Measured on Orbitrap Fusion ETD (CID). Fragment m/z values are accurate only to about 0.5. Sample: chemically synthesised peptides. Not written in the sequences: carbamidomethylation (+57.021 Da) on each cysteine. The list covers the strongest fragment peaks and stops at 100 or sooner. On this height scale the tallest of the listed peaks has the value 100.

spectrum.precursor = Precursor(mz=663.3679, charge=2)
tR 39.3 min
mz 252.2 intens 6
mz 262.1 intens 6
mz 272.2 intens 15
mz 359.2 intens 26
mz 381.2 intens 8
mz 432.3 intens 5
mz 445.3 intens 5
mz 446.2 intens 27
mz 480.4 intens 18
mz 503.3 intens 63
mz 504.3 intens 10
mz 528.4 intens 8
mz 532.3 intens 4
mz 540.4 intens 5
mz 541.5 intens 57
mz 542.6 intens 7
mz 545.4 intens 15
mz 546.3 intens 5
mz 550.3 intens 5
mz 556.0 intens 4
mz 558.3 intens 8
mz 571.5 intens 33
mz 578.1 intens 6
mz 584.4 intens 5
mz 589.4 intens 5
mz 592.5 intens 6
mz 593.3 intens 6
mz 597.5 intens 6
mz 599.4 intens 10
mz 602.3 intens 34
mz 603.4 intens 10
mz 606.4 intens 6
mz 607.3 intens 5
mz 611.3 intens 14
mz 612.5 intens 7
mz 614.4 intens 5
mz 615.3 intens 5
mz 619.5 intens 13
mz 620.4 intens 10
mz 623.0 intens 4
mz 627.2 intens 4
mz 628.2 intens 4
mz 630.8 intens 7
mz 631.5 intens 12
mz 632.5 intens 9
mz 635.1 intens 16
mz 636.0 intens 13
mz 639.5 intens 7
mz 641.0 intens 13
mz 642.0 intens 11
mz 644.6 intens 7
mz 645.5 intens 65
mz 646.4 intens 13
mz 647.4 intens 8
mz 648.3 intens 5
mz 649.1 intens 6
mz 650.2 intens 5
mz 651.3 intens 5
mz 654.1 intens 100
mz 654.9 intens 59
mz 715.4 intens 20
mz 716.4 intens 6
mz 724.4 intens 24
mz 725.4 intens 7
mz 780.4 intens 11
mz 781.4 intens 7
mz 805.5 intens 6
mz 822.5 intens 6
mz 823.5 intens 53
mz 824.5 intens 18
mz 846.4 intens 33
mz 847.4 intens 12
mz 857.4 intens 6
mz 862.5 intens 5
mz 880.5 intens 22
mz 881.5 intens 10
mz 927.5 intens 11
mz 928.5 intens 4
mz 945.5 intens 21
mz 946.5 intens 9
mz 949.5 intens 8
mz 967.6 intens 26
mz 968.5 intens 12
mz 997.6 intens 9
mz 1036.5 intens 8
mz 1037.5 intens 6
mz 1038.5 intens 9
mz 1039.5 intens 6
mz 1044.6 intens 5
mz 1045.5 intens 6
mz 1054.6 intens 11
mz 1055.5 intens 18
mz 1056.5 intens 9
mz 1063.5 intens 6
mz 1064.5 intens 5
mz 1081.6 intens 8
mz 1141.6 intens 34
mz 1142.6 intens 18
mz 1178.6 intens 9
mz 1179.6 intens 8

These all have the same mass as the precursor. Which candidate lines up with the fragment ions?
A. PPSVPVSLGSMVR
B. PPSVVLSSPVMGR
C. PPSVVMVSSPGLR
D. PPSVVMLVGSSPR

Final answer: D, PPSVVMLVGSSPR. b and y ions matched to peaks: 4 for A, 8 for B, 9 for C and 18 for D.

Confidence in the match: 0.98
Peak annotations:
* 272.2 = y2
* 359.2 = y3
* 381.2 = b4
* 446.2 = y4
* 480.4 = b5
* 503.3 = y5
* 504.3 = y5 isotope
* 584.4 = y6-H2O
* 602.3 = y6
* 603.4 = y6 isotope
* 611.3 = b6
* 612.5 = b6 isotope
* 654.1 = parent-H2O²⁺
* 715.4 = y7
* 716.4 = y7 isotope
* 724.4 = b7
* 725.4 = b7 isotope
* 805.5 = b8-H2O
* 823.5 = b8
* 824.5 = b8 isotope
* 846.4 = y8
* 847.4 = y8 isotope
* 862.5 = b9-H2O
* 880.5 = b9
* 881.5 = b9 isotope
* 927.5 = y9-H2O
* 945.5 = y9
* 946.5 = y9 isotope
* 949.5 = b10-H2O
* 967.6 = b10
* 968.5 = b10 isotope
* 1036.5 = b11-H2O
* 1037.5 = b11-H2O isotope
* 1044.6 = y10
* 1054.6 = b11